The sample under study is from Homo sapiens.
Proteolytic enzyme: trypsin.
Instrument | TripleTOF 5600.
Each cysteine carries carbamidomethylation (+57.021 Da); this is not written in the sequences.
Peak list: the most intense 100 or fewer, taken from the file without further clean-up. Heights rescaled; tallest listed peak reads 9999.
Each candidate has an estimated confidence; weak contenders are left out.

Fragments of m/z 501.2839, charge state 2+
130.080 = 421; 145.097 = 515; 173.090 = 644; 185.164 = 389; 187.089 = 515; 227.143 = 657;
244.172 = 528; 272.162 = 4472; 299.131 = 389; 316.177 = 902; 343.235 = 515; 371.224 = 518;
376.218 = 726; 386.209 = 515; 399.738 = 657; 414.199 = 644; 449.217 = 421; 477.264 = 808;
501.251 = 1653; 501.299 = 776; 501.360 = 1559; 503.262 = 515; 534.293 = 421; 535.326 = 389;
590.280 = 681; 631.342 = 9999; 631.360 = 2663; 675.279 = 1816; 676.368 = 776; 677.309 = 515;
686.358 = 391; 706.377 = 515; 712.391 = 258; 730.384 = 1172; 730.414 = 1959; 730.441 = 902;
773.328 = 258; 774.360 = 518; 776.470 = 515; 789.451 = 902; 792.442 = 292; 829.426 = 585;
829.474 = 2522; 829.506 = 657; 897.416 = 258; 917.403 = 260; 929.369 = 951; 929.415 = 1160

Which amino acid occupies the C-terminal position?
K, lysine.

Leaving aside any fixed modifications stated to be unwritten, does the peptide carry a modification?
No, there is none to report.

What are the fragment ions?
376.218	y4+
477.264	y5+
534.293	y6+
631.342	y7+
316.177	y7++
730.414	y8+
829.474	y9+
173.090	b2+
272.162	b3+
371.224	b4+
712.391	y8-H2O+
145.097	a2+
343.235	a4+
414.199	int(PGTSA)

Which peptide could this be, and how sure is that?
TAVVPGTSAAK (prob. 0.99)